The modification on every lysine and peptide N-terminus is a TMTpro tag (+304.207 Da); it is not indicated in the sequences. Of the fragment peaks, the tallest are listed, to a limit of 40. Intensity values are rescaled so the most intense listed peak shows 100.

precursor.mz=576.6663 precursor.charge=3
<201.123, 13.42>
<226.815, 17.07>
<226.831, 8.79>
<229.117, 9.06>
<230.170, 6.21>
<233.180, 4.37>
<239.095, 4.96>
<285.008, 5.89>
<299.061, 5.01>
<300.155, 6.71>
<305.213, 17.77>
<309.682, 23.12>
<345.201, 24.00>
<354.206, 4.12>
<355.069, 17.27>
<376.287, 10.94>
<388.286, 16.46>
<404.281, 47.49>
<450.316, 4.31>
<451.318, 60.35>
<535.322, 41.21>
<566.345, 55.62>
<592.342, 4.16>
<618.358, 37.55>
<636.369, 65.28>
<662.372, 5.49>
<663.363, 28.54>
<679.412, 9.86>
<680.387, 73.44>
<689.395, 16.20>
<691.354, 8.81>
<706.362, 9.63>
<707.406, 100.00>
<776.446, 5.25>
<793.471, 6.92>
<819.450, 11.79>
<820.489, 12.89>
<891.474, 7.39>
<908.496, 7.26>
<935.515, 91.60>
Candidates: {"VMTALDINDK": "secure, 99%"}
Calculated mass: 1726.9785 Da
Precursor error: -0.8 ppm
Intensity explained: 81%
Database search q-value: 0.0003
Source protein: DNA 3'-5' helicase (pcrA, Q6MI36)
Protein positions: 131-140
Measured neutral mass: 1726.977 Da
Residues the ladder does not order: none
Matched peaks: 451.318 [y1] | 566.345 [y2] | 680.387 [y3] | 793.471 [y4] | 908.496 [y5] | 404.281 [b1] | 535.322 [b2] | 636.369 [b3] | 707.406 [b4] | 820.489 [b5] | 935.515 [b6] | 662.372 [y3-H2O] | 663.363 [y3-NH3] | 776.446 [y4-NH3] | 891.474 [y5-NH3] | 618.358 [b3-H2O] | 689.395 [b4-H2O] | 376.287 [a1] | 679.412 [a4] | 201.123 [int(LD-CO)] | 229.117 [int(LD)] | 300.155 [int(ALD)] | 305.213 [intact tag]

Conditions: Organism: Bdellovibrio bacteriovorus HD100. Experimental condition: strain: HD100 and K-12 MG1655; material: cell pellet; genotype: wild type; medium: Ca/HEPES buffer. Digest: trypsin. The mass spectrometer was Orbitrap Fusion Lumos.